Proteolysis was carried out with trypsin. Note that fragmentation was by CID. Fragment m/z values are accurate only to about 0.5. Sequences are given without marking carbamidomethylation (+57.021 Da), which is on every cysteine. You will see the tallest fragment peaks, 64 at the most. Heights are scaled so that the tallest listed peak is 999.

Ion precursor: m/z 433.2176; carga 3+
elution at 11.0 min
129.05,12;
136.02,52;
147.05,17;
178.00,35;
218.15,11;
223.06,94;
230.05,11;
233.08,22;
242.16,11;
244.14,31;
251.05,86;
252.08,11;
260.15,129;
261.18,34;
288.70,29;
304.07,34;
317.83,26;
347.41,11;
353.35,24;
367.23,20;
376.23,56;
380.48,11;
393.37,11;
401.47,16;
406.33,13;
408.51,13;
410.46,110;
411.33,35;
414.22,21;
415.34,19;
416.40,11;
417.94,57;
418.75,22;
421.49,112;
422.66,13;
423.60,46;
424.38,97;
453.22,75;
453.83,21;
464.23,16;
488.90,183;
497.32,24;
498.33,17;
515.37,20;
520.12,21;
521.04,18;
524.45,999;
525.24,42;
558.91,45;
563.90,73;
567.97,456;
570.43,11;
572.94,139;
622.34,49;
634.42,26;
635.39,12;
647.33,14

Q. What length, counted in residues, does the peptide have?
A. 12 residues long.

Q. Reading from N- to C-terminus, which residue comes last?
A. K = lysine.

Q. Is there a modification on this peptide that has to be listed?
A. No modification to report.

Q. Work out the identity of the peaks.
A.
524.45: y10²⁺
567.97: y11²⁺
488.90: y9²⁺
223.06: a2
251.05: b2
453.22: y8²⁺
417.94: y7²⁺

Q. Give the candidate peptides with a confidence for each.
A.
1. YSAAAEEVRSSK (very high)

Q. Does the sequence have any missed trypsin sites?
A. 1 left uncut: after R9.

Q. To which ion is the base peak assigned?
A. The identity of the m/z 524.45 peak is y10²⁺: the last 10 residues (AAAEEVRSSK), charge 2+.

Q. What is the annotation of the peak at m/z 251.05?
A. The m/z 251.05 peak is b2, meaning the first 2 residues (YS), charge 1+.

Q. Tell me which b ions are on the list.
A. b2.